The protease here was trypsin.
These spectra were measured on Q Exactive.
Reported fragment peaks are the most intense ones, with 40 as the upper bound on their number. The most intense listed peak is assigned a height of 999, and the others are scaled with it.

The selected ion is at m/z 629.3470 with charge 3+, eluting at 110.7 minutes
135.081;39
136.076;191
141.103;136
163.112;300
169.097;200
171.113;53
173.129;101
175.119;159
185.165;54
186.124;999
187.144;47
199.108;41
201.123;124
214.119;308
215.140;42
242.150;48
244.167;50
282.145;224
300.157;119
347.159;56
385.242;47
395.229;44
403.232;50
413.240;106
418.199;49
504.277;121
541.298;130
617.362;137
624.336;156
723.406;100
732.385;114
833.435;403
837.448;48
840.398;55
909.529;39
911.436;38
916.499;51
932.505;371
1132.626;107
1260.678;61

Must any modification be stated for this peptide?
Negative.

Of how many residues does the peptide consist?
A total of 18 residues.

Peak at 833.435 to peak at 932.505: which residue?
Between the peaks lies a gap of 99.070, matching valine (V), for which the residue mass is 99.068.

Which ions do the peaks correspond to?
y4 403.232; y5 +T 504.277; y6 +L 617.362; y7 +D 732.385; y8 +T 833.435; y9 +V 932.505; y11 +TV 1132.626; y12 +Q 1260.678; b2 +NV 214.119; y2-NH3 201.123; b8-H2O 837.448; a2 186.124; PT-CO internal 171.113; TI-CO internal 187.144; PT internal 199.108; TI internal 215.140; IQ internal 242.150; PTT-H2O internal 282.145; PTT internal 300.157; PTTI internal 413.240; PTTIQ internal 541.298

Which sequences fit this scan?
NVPTTIQTVVTDLTNAAK
Conf.: 0.99

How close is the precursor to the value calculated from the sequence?
The m/z calculates to 629.3458, so the error is +1.9 ppm.

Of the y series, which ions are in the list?
y4, y5, y6, y7, y8, y9, y11 and y12.